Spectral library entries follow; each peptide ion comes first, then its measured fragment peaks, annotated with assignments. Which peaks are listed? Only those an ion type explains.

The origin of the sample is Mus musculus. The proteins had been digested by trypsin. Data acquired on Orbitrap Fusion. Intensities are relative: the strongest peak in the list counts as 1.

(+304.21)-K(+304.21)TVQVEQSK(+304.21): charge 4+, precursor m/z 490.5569
183.113  0.05 internal TV-H2O
201.123  0.04 internal TV
229.118  0.03 internal VE
269.680  0.03 y2²⁺
305.216  0.11 intact tag
324.705  0.06 y3-H2O²⁺
369.263  0.17 b1²⁺
410.782  0.18 b2-H2O²⁺
419.787  0.63 b2²⁺
451.321  0.30 y1
469.321  0.70 b3²⁺
520.343  0.05 y2-H2O
533.351  1.00 b4²⁺
538.354  0.42 y2
582.885  0.16 b5²⁺
647.407  0.05 b6²⁺
648.401  0.07 y3-H2O
649.386  0.13 y3-NH3
666.413  0.09 y3
777.442  0.04 y4-H2O
Estimated confidence: firm